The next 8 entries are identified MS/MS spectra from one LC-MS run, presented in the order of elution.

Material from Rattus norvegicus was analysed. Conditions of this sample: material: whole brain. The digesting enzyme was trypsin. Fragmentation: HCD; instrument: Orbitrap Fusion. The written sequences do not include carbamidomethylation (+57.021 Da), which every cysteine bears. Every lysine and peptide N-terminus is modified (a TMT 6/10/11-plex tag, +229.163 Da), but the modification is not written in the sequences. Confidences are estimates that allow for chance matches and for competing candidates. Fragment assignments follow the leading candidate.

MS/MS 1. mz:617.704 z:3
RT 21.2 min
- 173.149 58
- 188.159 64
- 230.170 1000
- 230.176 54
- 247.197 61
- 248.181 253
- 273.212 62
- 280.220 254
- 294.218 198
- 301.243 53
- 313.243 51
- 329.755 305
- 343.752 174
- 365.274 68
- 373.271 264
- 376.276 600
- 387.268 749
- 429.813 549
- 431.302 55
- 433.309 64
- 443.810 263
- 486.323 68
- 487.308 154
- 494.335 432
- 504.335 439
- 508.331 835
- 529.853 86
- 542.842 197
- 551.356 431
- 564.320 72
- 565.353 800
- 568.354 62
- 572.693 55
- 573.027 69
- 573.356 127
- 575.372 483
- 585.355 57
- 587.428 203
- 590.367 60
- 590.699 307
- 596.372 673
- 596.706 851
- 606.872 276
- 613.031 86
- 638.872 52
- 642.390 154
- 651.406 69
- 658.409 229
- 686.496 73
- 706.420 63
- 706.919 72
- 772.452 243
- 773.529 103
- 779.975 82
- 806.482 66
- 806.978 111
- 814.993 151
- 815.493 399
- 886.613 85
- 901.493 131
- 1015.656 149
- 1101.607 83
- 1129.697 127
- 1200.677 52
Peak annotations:
- 230.170: intact tag
- 294.218: b1++
- 343.752: b2++
- 376.276: y1
- 387.268: b3++
- 443.810: b4++
- 486.323: y2-H2O
- 487.308: y2-NH3
- 504.335: y2
- 508.331: b5++
- 565.353: b6++
- 575.372: y3
- 587.428: b1
- 596.372: precursor-CH4SO+++
- 596.706: precursor-CH4SO+++ isotope
- 638.872: b7++
- 658.409: y4-CH4SO
- 686.496: b2
- 772.452: y5-CH4SO
- 773.529: b3
- 886.613: b4
- 901.493: y6-CH4SO
- 1015.656: b5
- 1101.607: y8-CH4SO
- 1129.697: b6
- 1200.677: y9-CH4SO
Interpretation: KVSLENM(ox)AQK - high, 99%

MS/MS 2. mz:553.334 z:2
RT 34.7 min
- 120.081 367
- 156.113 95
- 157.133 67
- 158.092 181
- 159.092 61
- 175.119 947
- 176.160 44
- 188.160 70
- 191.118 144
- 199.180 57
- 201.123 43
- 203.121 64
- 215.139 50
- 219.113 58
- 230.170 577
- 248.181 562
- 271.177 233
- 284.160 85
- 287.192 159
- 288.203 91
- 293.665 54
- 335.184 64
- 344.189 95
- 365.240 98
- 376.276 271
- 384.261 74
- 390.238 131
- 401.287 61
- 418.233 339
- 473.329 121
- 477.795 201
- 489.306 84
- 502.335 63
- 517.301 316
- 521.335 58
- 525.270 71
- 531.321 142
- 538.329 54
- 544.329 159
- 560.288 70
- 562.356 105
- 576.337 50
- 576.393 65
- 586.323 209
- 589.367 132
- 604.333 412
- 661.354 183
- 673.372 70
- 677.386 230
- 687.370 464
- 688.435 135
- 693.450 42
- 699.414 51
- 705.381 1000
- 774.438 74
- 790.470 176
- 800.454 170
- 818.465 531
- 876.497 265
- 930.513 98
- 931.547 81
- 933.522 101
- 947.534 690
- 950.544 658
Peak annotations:
- 158.092: y1-NH3
- 175.119: y1
- 215.139: internal TL
- 230.170: intact tag
- 271.177: y2-NH3
- 287.192: b1
- 288.203: y2
- 384.261: y3-NH3
- 390.238: a2
- 401.287: y3
- 418.233: b2
- 489.306: a3
- 502.335: y4
- 517.301: b3
- 544.329: precursor-H2O++
- 576.337: a4
- 586.323: b4-H2O
- 589.367: y5
- 604.333: b4
- 677.386: a5
- 687.370: b5-H2O
- 688.435: y6
- 705.381: b5
- 790.470: a6
- 800.454: b6-H2O
- 818.465: b6
- 931.547: b7
Interpretation: GMVSTLLR - high, 99%

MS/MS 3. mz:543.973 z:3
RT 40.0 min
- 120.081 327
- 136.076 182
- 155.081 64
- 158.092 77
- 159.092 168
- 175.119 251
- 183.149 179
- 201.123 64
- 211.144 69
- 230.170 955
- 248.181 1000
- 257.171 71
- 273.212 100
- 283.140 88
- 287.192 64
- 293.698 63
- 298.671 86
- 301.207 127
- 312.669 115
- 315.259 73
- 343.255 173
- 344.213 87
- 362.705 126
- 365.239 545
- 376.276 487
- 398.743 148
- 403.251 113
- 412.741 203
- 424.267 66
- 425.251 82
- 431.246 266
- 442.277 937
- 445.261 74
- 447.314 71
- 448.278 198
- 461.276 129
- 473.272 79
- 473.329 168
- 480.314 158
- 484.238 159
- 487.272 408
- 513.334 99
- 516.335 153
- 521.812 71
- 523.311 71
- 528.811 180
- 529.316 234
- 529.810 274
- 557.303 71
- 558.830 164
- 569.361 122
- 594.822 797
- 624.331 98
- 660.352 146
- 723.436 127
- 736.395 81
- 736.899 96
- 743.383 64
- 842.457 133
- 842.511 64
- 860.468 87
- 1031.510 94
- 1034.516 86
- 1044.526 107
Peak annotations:
- 120.081: immonium F
- 158.092: y1-NH3
- 159.092: immonium W
- 175.119: y1
- 230.170: intact tag
- 293.698: b3++
- 315.259: a1
- 343.255: b1
- 424.267: y4-H2O
- 425.251: y4-NH3
- 442.277: y4
- 557.303: y5
- 569.361: b3-NH3
- 594.822: b8++
- 723.436: b5-NH3
- 743.383: y6
- 1044.526: y9
Interpretation: LSRPGFWDPIGR - high, 99%

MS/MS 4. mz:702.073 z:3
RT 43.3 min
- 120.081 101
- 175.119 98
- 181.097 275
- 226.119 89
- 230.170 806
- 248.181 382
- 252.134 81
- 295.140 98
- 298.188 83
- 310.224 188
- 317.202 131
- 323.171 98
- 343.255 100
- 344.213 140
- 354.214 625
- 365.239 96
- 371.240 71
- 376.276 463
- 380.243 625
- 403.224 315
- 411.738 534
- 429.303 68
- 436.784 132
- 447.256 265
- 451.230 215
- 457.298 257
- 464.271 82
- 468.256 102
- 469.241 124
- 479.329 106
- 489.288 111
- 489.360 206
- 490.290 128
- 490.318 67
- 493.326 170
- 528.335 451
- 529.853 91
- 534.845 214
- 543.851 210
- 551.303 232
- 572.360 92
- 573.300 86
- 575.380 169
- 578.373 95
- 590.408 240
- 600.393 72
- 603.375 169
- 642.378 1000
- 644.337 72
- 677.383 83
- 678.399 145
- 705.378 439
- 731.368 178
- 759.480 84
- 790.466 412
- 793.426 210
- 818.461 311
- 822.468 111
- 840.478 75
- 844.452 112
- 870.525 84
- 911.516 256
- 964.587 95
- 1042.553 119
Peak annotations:
- 120.081: immonium F
- 230.170: intact tag
- 317.202: b1
- 376.276: y1
- 464.271: b2
- 489.360: y2
- 551.303: b3
- 590.408: y3
- 677.383: a5
- 705.378: b5
- 790.466: a6
- 818.461: b6
- 964.587: y7
Interpretation: SFSPGLPPQSSSLTLK - high, 99%

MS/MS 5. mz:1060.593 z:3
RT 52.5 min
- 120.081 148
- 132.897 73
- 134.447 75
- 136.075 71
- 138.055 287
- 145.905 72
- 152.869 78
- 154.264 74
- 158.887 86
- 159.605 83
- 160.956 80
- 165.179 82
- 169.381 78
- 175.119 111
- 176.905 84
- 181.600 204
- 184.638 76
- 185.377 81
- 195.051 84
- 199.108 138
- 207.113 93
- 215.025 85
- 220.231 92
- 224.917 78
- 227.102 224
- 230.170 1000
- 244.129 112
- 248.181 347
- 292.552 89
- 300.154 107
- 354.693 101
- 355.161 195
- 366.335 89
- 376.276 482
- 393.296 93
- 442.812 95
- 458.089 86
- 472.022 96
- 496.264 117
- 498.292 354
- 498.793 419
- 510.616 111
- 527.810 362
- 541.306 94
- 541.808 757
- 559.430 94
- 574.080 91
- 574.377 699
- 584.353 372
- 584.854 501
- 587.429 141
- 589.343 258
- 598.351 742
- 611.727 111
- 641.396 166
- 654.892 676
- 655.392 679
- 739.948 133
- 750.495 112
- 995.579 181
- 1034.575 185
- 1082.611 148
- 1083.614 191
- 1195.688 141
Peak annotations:
- 120.081: immonium F
- 136.075: immonium Y
- 230.170: intact tag
- 300.154: internal IGE
- 355.161: internal PEQ
- 376.276: y1
- 498.292: b4++
- 498.793: b4++ isotope
- 541.808: b5++
- 559.430: a1
- 574.377: y3
- 587.429: b1
- 589.343: b6-H2O++
- 598.351: b6++
- 654.892: b7++
- 655.392: b7++ isotope
- 739.948: b9++
- 750.495: b2
- 995.579: b4
- 1034.575: y7
- 1082.611: b5
- 1083.614: b5 isotope
- 1195.688: b6
Interpretation: KYMNSLLIGELAPEQPSFEPTK - fairly high, 90%

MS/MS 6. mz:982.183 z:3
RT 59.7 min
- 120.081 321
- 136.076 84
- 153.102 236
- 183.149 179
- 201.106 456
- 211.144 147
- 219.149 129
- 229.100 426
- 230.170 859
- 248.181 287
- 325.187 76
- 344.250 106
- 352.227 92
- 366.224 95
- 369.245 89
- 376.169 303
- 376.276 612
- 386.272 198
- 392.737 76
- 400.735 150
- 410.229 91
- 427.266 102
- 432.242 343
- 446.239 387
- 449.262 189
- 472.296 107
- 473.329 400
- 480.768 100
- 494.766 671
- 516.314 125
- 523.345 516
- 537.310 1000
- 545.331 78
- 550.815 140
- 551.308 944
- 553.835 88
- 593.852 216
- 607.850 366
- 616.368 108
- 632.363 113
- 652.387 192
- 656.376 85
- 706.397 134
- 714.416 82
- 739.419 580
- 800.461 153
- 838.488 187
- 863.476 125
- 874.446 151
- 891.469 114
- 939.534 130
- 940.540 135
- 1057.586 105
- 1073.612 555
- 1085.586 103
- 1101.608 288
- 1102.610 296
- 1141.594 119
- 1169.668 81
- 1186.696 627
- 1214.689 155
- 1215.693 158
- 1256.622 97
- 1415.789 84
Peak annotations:
- 120.081: immonium F
- 183.149: internal PL-CO
- 201.106: internal PM-CO
- 211.144: internal PL
- 229.100: internal PM
- 230.170: intact tag
- 366.224: b4++
- 376.169: internal PMF
- 376.276: y1
- 386.272: b1
- 446.239: b5++
- 494.766: b6++
- 516.314: b2-NH3
- 523.345: y2
- 551.308: b7++
- 607.850: b8++
- 652.387: y3
- 656.376: b9++
- 714.416: b4-NH3
- 739.419: y4
- 838.488: y5
- 863.476: a5
- 874.446: b5-NH3
- 891.469: b5
- 939.534: y6
- 940.540: y6 isotope
- 1073.612: a7
- 1101.608: b7
- 1102.610: b7 isotope
- 1141.594: y8
- 1186.696: a8
- 1214.689: b8
- 1215.693: b8 isotope
- 1256.622: y9
Interpretation: RFPTCPLIPMFVDSDTVSEFK - high, 99%

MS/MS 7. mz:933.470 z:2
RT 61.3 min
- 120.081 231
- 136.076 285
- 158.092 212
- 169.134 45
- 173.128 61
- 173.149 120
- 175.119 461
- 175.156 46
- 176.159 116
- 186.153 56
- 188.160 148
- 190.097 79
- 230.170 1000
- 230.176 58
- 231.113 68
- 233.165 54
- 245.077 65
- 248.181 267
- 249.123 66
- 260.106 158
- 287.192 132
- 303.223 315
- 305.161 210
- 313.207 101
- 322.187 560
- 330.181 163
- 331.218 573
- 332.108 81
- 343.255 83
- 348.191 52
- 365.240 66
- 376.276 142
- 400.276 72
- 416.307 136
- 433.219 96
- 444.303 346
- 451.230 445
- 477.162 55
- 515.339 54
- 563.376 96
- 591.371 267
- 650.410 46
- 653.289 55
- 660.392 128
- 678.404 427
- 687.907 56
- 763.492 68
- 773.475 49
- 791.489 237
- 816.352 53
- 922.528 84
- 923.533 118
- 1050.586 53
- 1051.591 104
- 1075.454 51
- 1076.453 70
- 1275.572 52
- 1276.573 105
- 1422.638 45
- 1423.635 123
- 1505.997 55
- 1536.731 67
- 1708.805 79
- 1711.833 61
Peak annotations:
- 120.081: immonium F
- 136.076: immonium Y
- 158.092: y1-NH3
- 175.119: y1
- 230.170: intact tag
- 245.077: internal DE
- 260.106: internal MQ
- 303.223: a1
- 305.161: y2-NH3
- 322.187: y2
- 330.181: internal LFS-H2O
- 331.218: b1
- 332.108: internal SDE
- 348.191: internal LFS
- 416.307: a2
- 433.219: y3-H2O
- 444.303: b2
- 451.230: y3
- 563.376: a3
- 591.371: b3
- 650.410: a4
- 653.289: y5
- 660.392: b4-H2O
- 678.404: b4
- 763.492: a5
- 773.475: b5-H2O
- 791.489: b5
- 816.352: y6
- 922.528: b6
- 1050.586: b7
- 1075.454: y8
- 1275.572: y10
- 1422.638: y11
Interpretation: TLFSLMQYSDEFR - high, 99%

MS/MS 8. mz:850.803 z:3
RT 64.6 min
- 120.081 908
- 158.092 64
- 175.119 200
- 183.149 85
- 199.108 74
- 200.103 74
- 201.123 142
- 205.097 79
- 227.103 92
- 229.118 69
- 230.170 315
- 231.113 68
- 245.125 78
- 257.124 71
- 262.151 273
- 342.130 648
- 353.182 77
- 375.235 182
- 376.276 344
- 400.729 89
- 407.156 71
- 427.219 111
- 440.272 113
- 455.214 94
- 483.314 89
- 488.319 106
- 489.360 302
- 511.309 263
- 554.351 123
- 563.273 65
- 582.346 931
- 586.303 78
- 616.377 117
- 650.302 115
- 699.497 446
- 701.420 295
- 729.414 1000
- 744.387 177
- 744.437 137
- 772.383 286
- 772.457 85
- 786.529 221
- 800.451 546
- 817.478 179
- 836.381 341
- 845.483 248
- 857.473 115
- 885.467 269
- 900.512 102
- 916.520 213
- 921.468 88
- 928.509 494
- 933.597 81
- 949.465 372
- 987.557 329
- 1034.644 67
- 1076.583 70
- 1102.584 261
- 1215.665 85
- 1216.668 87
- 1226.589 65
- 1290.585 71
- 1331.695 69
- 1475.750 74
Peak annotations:
- 120.081: immonium F
- 230.170: intact tag
- 342.130: internal PED
- 376.276: y1
- 455.214: internal IPED
- 489.360: y2
- 563.273: b3
- 586.303: b4-CH4SO
- 650.302: b4
- 699.497: y4
- 744.437: y11-NH3++
- 772.383: b5-CH4SO
- 786.529: y5
- 836.381: b5
- 885.467: b6-CH4SO
- 921.468: a6
- 933.597: y6
- 949.465: b6
- 1034.644: y7
- 1226.589: b9-CH4SO
- 1290.585: b9
Interpretation: M(ox)GESWIPEDLLTFSPILK - high, 99%